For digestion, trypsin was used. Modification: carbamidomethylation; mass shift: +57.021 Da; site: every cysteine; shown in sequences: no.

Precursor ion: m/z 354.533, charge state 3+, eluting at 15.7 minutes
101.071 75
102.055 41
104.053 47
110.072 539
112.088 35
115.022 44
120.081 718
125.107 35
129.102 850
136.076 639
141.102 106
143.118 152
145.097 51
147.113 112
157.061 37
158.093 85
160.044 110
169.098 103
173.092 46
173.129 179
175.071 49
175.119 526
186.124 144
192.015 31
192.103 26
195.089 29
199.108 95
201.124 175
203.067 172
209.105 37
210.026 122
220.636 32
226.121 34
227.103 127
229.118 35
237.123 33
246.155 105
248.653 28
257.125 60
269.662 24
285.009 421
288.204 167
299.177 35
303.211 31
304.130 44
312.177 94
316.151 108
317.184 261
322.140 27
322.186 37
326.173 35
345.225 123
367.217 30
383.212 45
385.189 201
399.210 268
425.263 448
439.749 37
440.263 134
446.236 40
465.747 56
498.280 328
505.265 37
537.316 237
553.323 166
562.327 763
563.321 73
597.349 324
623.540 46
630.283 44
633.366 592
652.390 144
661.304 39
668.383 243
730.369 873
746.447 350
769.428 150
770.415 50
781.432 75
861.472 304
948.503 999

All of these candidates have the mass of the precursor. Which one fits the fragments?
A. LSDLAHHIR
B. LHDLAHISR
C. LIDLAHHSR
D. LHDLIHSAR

A = LSDLAHHIR. Matched b and y ions by option: 11 for A, 2 for B, 3 for C and 3 for D.

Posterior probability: 0.99
Annotation:
imm. H 110.072
imm. R-NH3 112.088
y1-NH3 158.093
a2 173.129
y1 175.119
b2 201.124
y2 288.204
b3 316.151
y5++ 317.184
LAH internal 322.186
y3 425.263
y8-H2O++ 465.747
y4 562.327
y5 633.366
y6 746.447
y7 861.472
y8 948.503